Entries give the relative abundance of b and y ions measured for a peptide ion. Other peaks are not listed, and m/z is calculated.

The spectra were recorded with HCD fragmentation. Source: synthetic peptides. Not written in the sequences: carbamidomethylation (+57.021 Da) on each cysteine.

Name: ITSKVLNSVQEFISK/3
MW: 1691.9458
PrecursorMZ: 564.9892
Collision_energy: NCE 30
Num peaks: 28
147.1128 9 y1
215.1390 33 b2
234.1448 38 y2
347.2289 16 y3
376.2029 5 y6²⁺
378.7343 2 b7²⁺
422.2504 7 b8²⁺
425.7371 3 y7²⁺
430.2660 3 b4
469.2531 1 y8²⁺
494.2973 20 y4
529.3344 13 b5
600.3351 2 b11²⁺
623.3399 27 y5
642.4185 8 b6
696.3983 9 y12²⁺
730.4114 6 b13²⁺
739.9143 36 y13²⁺
751.3985 100 y6
756.4614 8 b7
790.4381 43 y14²⁺
843.4935 31 b8
850.4669 13 y7
937.4989 13 y8
942.5618 4 b9
1051.5419 13 y9
1164.6259 13 y10
1263.6943 7 y11

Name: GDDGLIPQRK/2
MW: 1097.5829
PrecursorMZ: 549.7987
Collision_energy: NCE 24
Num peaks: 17
147.1128 3 y1
173.0557 3 b2
288.0826 3 b3
303.2139 2 y2
321.2083 2 y5²⁺
345.1041 3 b4
406.2610 24 y7²⁺
431.2725 2 y3
458.1881 24 b5
463.7745 41 y8²⁺
521.2880 5 y9²⁺
528.3253 100 y4
571.2722 22 b6
641.4093 23 y5
668.3250 3 b7
754.4934 2 y6
811.5148 3 y7

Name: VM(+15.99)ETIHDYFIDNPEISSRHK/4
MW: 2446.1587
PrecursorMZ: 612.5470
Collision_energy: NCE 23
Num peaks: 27
147.1128 14 y1
147.4291 5 y3³⁺
247.1111 27 b2
364.1758 16 b6²⁺
364.2141 5 y6²⁺
376.1537 5 b3
421.6893 16 b7²⁺
477.2618 14 y8²⁺
503.2209 12 b8²⁺
527.3049 6 y4
534.2833 16 y9²⁺
590.2854 5 b5
591.7968 13 y10²⁺
614.3369 19 y5
619.9675 11 y15³⁺
633.2972 4 b10²⁺
648.3387 21 y11²⁺
657.6622 4 y16³⁺
690.8107 10 b11²⁺
721.8730 33 y12²⁺
727.4210 19 y6
734.3589 100 y18³⁺
747.8321 18 b12²⁺
767.6917 5 b19³⁺
783.3707 79 y19³⁺
803.4046 13 y13²⁺
860.9181 19 y14²⁺

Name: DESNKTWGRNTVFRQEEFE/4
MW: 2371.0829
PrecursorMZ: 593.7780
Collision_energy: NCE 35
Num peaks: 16
148.0604 100 y1
245.0768 30 b2
295.1288 20 y2
332.1089 3 b3
430.5338 1 b11³⁺
446.1518 1 b4
607.2993 4 b15³⁺
645.2971 4 b11²⁺
650.3135 11 b16³⁺
693.3277 51 b17³⁺
742.3505 7 b18³⁺
756.3655 2 y12²⁺
849.4052 2 y13²⁺
899.9290 3 y14²⁺
984.4421 2 y7
1039.4879 8 b17²⁺

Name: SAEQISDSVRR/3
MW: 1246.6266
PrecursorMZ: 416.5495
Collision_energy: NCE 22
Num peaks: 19
159.0764 26 b2
175.1190 1 y1
215.6479 1 y3²⁺
259.1639 5 y4²⁺
288.1190 4 b3
316.6774 2 y5²⁺
331.2201 1 y2
360.1934 25 y6²⁺
416.1776 2 b4
416.7354 34 y7²⁺
430.2885 1 y3
480.7647 40 y8²⁺
517.3205 1 y4
529.2617 1 b5
545.2860 100 y9²⁺
580.8046 11 y10²⁺
632.3475 1 y5
719.3795 1 y6
832.4636 1 y7

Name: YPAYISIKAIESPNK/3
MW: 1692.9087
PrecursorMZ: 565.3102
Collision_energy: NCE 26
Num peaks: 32
147.1128 7 y1
261.1234 21 b2
261.1557 2 y2
332.1605 14 b3
344.1872 1 y6²⁺
358.2085 6 y3
379.7058 3 y7²⁺
443.7533 8 y8²⁺
445.2405 18 y4
500.2953 3 y9²⁺
504.2816 6 b9²⁺
543.8113 12 y10²⁺
560.8237 3 b10²⁺
574.2831 15 y5
600.3533 21 y11²⁺
608.3079 3 b5
625.3450 2 b11²⁺
668.8610 3 b12²⁺
681.8850 31 y12²⁺
687.3672 11 y6
695.3399 3 b6
717.4036 100 y13²⁺
758.4043 22 y7
765.9299 92 y14²⁺
774.4089 2 b14²⁺
808.4240 4 b7
886.4993 5 y8
936.5189 2 b8
999.5833 1 y9
1007.5560 1 b9
1086.6154 5 y10
1199.6995 1 y11